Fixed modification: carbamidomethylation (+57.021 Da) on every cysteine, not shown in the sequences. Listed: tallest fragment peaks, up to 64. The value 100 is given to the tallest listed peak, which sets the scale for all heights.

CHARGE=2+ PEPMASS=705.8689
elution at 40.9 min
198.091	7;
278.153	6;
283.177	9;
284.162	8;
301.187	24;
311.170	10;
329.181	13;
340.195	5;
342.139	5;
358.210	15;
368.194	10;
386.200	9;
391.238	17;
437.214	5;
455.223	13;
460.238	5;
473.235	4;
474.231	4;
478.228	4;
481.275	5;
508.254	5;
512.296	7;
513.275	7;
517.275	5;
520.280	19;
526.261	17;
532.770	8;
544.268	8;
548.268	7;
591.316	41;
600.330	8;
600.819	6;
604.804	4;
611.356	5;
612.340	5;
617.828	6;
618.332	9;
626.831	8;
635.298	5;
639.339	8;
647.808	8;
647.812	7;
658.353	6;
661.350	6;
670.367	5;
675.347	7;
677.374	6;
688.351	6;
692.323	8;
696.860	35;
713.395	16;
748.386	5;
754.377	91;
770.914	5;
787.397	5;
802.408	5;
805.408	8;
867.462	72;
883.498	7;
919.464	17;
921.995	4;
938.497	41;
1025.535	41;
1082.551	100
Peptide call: GTGLGSALYAEIMK (very strong, 99%)
PTMs: none
Calculated monoisotopic mass: 1409.7225 Da
Precursor mass error: +0.6 ppm
Matched intensity: 73%
Backbone bonds with an ion: 10 of 13
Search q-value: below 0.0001
Observed mass: 1409.723 Da
Stretches of unproven order: G1-T2, G3-L4, M13-K14
Labelled peaks:
278.153  y2
391.238  y3
520.280  y4
591.316  y5
754.377  y6
867.462  y7
938.497  y8
1025.535  y9
513.275  y9^2
1082.551  y10
626.831  y12^2
329.181  b4
386.200  b5
473.235  b6
544.268  b7
532.770  y10-18^2
617.828  y12-18^2
198.091  b3-18
311.170  b4-18
368.194  b5-18
455.223  b6-18
526.261  b7-18
639.339  b8-18
802.408  b9-18
301.187  a4
358.210  a5
696.860  p-18^2
618.332  y12-18^2 iso1

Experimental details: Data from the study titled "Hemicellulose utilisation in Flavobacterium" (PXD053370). Species sampled: Flavobacterium sp. F52. Recorded for this sample: material: whole cells; medium: minimal A medium with glucose. Digestion: trypsin. Spectra were acquired on Orbitrap Fusion.